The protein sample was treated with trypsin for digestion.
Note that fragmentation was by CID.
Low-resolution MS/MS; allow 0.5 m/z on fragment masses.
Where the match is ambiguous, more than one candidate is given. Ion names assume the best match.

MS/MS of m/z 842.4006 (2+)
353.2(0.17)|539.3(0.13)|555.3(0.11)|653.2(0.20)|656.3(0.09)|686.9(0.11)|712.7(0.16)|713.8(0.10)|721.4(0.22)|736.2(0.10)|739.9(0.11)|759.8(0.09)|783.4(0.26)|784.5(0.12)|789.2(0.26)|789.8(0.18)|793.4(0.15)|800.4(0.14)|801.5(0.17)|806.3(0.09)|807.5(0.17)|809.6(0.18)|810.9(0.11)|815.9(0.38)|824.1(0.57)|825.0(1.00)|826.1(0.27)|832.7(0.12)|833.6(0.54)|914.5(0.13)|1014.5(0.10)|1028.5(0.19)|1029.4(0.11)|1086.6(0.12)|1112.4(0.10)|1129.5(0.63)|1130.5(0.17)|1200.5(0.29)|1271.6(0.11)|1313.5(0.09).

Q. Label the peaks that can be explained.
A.
| m/z | ion |
|---|---|
| 353.2 | b3-H2O+ |
| 539.3 | y4+ |
| 555.3 | b5+ |
| 653.2 | y5+ |
| 656.3 | b6+ |
| 721.4 | y12++ |
| 783.4 | y6-NH3+ |
| 784.5 | y6-NH3+ isotope |
| 800.4 | y6+ |
| 833.6 | p-H2O++ |
| 914.5 | y7+ |
| 1014.5 | b9-NH3+ |
| 1028.5 | y8+ |
| 1029.4 | y8+ isotope |
| 1129.5 | y9+ |
| 1130.5 | y9+ isotope |
| 1200.5 | y10+ |
| 1313.5 | y11+ |

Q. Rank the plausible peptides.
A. ELQLATNNFNYDNK
Conf.: 99%
Competing matches: none close

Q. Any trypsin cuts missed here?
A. Missed sites: 0.

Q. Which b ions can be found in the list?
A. b5 and b6.